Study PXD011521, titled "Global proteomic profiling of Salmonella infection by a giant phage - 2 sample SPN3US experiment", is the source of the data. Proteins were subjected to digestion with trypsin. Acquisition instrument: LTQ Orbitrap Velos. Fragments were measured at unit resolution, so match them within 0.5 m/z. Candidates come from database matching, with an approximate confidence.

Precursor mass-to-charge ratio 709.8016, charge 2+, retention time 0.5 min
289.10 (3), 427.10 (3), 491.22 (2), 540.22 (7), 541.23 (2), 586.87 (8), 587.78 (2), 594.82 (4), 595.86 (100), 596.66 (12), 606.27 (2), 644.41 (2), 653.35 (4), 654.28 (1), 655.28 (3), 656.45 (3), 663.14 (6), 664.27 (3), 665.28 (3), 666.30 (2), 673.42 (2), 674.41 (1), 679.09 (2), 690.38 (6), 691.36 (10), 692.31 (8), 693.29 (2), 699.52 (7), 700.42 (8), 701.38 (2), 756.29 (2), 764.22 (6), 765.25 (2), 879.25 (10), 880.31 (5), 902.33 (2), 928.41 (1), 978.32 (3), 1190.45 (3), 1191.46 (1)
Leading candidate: LDPDVDTGDSDNR
Match probability: 99%
Runners-up: -
Elemental formula: C55H87N17O27 | Calculated monoisotopic mass: 1417.5957 Da | Backbone bonds with an ion: 8 of 12 | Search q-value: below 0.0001 | Stretches of unproven order: P3-D4, G8-D9, S10-D11, N12-R13
Explained peaks: 289.10 [y(2)]; 491.22 [y(4)]; 540.22 [b(5)]; 541.23 [b(5) isotope]; 586.87 [y(11)-H2O^2+]; 595.86 [y(11)^2+]; 653.35 [y(12)^2+]; 655.28 [b(6)]; 663.14 [y(6)]; 756.29 [b(7)]; 764.22 [y(7)]; 765.25 [y(7) isotope]; 879.25 [y(8)]; 880.31 [y(8) isotope]; 978.32 [y(9)]; 1190.45 [y(11)]; 1191.46 [y(11) isotope]